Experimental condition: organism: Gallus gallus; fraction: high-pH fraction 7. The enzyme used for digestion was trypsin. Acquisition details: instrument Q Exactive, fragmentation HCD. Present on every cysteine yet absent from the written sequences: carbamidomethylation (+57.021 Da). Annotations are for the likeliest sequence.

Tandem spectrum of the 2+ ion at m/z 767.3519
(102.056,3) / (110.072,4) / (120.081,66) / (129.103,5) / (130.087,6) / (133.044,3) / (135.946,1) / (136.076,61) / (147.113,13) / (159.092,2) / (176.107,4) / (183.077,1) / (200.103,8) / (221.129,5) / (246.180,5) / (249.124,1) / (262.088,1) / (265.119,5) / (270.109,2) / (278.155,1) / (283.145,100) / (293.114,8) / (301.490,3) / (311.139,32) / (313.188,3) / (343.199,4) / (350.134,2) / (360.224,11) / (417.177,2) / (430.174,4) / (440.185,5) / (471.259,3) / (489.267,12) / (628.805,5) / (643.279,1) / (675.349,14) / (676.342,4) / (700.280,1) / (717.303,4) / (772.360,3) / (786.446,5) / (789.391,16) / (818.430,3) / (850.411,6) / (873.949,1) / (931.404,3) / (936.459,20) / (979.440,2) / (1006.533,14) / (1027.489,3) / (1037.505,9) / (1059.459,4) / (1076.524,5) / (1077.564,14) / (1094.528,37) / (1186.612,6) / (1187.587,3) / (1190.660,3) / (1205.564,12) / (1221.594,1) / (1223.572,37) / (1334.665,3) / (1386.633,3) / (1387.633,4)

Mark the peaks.
| m/z | ion |
|---|---|
| 283.145 | a2 |
| 120.081 | F immonium |
| 136.076 | Y immonium |
| 1094.528 | y9 |
| 1223.572 | y10 |
| 311.139 | b2 |
| 936.459 | y7 |
| 789.391 | y6 |
| 675.349 | y5 |
| 147.113 | y1 |
| 1205.564 | y10-H2O |
| 489.267 | y4 |
| 360.224 | y3 |
| 1037.505 | y8 |
| 293.114 | internal YE |
| 130.087 | y1-NH3 |
| 129.103 | y1-H2O |
| 1076.524 | y9-H2O |
| 265.119 | internal YE-CO |
| 221.129 | internal TF-CO |
| 246.180 | y2 |
| 440.185 | b3 |
| 430.174 | internal NWE |
| 343.199 | y3-NH3 |
| 1387.633 | y11 isotope |
| 1386.633 | y11 |
| 471.259 | y4-H2O |
| 772.360 | y6-NH3 |
| 102.056 | E immonium |
| 159.092 | W immonium |
| 350.134 | internal YEG |
| 249.124 | internal TF |

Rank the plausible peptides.
FYEGTFNWENVK - 99%
Probably co-isolated: LGSSLAGYGNVVELR [z=2] - y7 786.446, y9 1006.533, y10 1077.564, y11 1190.660